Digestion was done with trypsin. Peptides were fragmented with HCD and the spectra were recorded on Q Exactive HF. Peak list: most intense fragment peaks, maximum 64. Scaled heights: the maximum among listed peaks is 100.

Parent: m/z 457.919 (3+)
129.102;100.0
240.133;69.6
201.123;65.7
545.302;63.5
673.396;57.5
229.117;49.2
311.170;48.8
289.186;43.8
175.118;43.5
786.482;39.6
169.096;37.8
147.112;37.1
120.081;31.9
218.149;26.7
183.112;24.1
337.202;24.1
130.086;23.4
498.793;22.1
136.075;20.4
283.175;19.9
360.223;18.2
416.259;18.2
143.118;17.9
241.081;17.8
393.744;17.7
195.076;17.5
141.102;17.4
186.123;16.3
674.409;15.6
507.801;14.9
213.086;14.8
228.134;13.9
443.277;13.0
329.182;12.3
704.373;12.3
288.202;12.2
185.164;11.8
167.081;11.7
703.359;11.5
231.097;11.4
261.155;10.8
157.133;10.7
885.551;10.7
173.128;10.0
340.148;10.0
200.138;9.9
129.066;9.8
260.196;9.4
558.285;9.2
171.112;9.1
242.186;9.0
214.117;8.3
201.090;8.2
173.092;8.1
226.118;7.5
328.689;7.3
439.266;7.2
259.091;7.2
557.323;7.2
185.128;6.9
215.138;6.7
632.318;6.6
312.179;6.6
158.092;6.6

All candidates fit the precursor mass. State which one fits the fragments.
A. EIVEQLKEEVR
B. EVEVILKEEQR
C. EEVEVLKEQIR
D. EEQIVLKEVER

C (EEVEVLKEQIR). Tally of matched b and y ions: 1 for A, 3 for B, 12 for C and 2 for D.

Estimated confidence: 99%
Fragment annotation: 175.118 y1, 288.202 y2, 416.259 y3, 545.302 y4, 673.396 y5, 337.202 y5^2, 786.482 y6, 393.744 y6^2, 885.551 y7, 443.277 y7^2, 507.801 y8^2, 259.091 b2, 158.092 y1-NH3, 328.689 y5-NH3^2, 498.793 y8-H2O^2, 241.081 b2-H2O, 340.148 b3-H2O, 231.097 a2